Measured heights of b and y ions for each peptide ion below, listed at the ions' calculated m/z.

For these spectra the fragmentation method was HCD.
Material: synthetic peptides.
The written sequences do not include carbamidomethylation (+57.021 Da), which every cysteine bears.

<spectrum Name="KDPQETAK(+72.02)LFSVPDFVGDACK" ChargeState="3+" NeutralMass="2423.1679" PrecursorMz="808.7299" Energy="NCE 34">
<moz>147.113 244.129 469.241 485.746 542.288 550.229 598.283 615.822 699.331 770.368 970.484 1083.568 1230.636 1317.668 1416.737</moz>
<ab>19 10 10 52 19 15 17 12 16 32 100 85 9 10 10</ab>
<ann>"y1" "b2" "b4" "b8++" "b9++" "y5" "b5" "b10++" "b6" "b7" "b8" "b9" "b10" "b11" "b12"</ann>
</spectrum>

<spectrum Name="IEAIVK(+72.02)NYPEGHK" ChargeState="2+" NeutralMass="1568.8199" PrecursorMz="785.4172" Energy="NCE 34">
<moz>147.113 243.134 284.172 314.171 341.193 427.255 470.236 522.759 526.324 567.289 572.293 730.352 844.395 1044.511 1143.579 1256.663 1327.700 1456.743</moz>
<ab>10 78 8 100 14 14 3 2 3 80 7 23 44 62 69 13 16 4</ab>
<ann>"y1" "b2" "y2" "b3" "y3" "b4" "y4" "y8++" "b5" "y5" "y9++" "y6" "y7" "y8" "y9" "y10" "y11" "y12"</ann>
</spectrum>

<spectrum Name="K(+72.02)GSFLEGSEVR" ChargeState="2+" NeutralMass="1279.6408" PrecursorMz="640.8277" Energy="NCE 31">
<moz>175.119 258.145 274.187 345.177 395.209 403.230 490.262 492.245 547.283 553.772 605.329 676.326 734.372 789.410 936.479 1007.468 1023.511 1080.532 1106.536</moz>
<ab>71 91 35 90 1 26 16 10 89 1 12 100 2 78 66 1 74 72 1</ab>
<ann>"y1" "b2" "y2" "b3" "y7++" "y3" "y4" "b4" "y5" "b10++" "b5" "y6" "b6" "y7" "y8" "b9" "y9" "y10" "b10"</ann>
</spectrum>

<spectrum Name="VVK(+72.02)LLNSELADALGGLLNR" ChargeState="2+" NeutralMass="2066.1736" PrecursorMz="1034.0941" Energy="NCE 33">
<moz>175.119 399.260 402.246 512.344 629.373 742.457 813.494 928.521 999.558 1112.642 1241.685 1328.717 1442.760 1555.844 1668.928</moz>
<ab>47 100 20 23 50 19 51 42 44 32 19 50 48 62 30</ab>
<ann>"y1" "b3" "y3" "b4" "y6" "y7" "y8" "y9" "y10" "y11" "y12" "y13" "y14" "y15" "y16"</ann>
</spectrum>

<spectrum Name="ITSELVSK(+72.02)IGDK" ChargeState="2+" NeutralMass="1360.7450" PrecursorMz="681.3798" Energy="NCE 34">
<moz>147.113 215.139 302.171 319.161 431.214 432.245 624.838 632.361 719.393 818.462 931.546 1060.589 1147.620 1248.668</moz>
<ab>34 51 8 29 26 50 17 22 100 86 65 61 90 42</ab>
<ann>"y1" "b2" "b3" "y3" "b4" "y4" "y11++" "y5" "y6" "y7" "y8" "y9" "y10" "y11"</ann>
</spectrum>

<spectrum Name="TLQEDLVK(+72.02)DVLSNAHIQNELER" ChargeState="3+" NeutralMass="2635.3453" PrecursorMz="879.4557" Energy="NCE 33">
<moz>175.119 215.139 304.162 343.198 417.246 472.240 519.770 546.288 555.289 587.267 612.310 655.826 660.331 700.351 712.368 761.902 788.390 799.420 819.416 901.474 919.474 969.008 1025.550 1038.533 1083.063 1109.570 1110.561 1147.585 1211.614 1223.613 1310.645 1423.729 1522.797 1637.824 1837.940</moz>
<ab>30 43 10 20 17 6 12 8 8 11 7 39 23 7 27 42 60 4 65 61 100 58 22 71 34 32 15 32 15 44 83 53 20 32 19</ab>
<ann>"y1" "b2" "y2" "b3" "y3" "b4" "y8++" "y4" "y9++" "b5" "y10++" "y11++" "y5" "b6" "y12++" "y13++" "y6" "b7" "y14++" "y7" "y15++" "y16++" "y17++" "y8" "y18++" "y9" "b19++" "y19++" "y20++" "y10" "y11" "y12" "y13" "y14" "y15"</ann>
</spectrum>

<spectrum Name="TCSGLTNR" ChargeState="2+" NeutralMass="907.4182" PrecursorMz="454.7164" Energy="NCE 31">
<moz>175.119 262.086 280.661 289.162 324.177 349.118 390.210 404.193 406.139 503.294 560.315 647.347 807.378</moz>
<ab>9 23 1 4 1 2 17 6 1 5 25 100 7</ab>
<ann>"y1" "b2" "y5++" "y2" "y6++" "b3" "y3" "y7++" "b4" "y4" "y5" "y6" "y7"</ann>
</spectrum>

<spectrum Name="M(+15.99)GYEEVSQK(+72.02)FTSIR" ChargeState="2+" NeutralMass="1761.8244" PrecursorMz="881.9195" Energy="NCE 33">
<moz>175.119 205.064 288.203 368.127 375.235 476.283 497.170 623.351 626.213 725.281 823.467 951.526 1038.558 1137.626 1266.669 1395.711 1558.775 1615.796</moz>
<ab>21 19 3 40 11 14 10 21 9 4 17 17 100 46 38 39 4 4</ab>
<ann>"y1" "b2" "y2" "b3" "y3" "y4" "b4" "y5" "b5" "b6" "y6" "y7" "y8" "y9" "y10" "y11" "y12" "y13"</ann>
</spectrum>

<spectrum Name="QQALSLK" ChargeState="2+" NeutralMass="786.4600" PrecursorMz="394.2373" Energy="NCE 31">
<moz>147.113 257.124 260.197 266.179 328.162 347.229 460.313 528.278 531.350 641.362 659.409</moz>
<ab>100 8 66 2 13 4 32 3 57 8 6</ab>
<ann>"y1" "b2" "y2" "y5++" "b3" "y3" "y4" "b5" "y5" "b6" "y6"</ann>
</spectrum>